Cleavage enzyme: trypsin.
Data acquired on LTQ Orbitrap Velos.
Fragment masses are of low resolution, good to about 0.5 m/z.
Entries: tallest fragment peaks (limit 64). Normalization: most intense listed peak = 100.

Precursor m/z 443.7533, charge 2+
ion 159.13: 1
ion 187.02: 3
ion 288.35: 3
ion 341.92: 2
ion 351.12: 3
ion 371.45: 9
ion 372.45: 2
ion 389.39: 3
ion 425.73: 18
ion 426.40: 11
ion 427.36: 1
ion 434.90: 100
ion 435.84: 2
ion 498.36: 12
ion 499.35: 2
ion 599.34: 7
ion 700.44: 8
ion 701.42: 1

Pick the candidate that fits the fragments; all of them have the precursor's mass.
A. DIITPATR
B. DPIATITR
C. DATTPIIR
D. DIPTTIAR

Best fit: C
Matched b and y fragment ions: 1 for A, 2 for B, 7 for C and 1 for D.

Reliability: 95%
Fragment ions: a2 at 159.13; b2 at 187.02; y2 at 288.35; y6++ at 351.12; b4 at 389.39; parent-H2O++ at 434.90; y4 at 498.36; y4 13C at 499.35; y6 at 700.44; y6 13C at 701.42